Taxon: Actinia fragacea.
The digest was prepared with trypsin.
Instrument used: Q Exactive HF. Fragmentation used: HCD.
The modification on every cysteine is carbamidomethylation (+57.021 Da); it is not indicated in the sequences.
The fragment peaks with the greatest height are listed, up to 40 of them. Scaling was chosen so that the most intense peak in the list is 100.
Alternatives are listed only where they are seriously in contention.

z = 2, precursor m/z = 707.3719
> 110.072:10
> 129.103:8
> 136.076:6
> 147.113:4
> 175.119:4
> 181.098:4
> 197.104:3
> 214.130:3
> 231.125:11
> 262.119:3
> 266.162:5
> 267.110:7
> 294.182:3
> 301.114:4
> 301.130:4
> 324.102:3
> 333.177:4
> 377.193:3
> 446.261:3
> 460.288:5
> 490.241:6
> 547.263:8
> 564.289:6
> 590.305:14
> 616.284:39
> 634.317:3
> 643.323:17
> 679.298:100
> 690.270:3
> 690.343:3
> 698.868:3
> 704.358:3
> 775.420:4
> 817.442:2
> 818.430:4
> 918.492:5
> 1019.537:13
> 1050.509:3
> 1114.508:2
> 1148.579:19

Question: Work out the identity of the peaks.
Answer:
m/z 175.12: y1 +R
m/z 460.29: y4 +LTA
m/z 704.36: y6 +ED
m/z 817.44: y7 +I
m/z 918.49: y8 +T
m/z 1019.54: y9 +T
m/z 1148.58: y10 +E
m/z 643.32: y11^2 +H
m/z 266.16: b2 +KH
m/z 634.32: y11-18^2
m/z 377.19: b3-18
m/z 1050.51: b9-17
m/z 110.07: immonium H

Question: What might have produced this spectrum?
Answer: KHETTIEDLTAR
P(correct): 99%

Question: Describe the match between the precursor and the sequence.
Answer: The calculated m/z is 707.3703, so the error is +2.3 ppm.

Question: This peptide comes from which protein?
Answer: GRIP and coiled-coil domain-containing protein 2-like (LOC116301995, A0A6P8IJG5, Actinia tenebrosa), residues 847 to 858.

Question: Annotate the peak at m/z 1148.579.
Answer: The annotation at m/z 1148.579 is y10, which stands for the last 10 residues (ETTIEDLTAR), charge 1+.

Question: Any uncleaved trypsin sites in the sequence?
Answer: 1 skipped, after K1.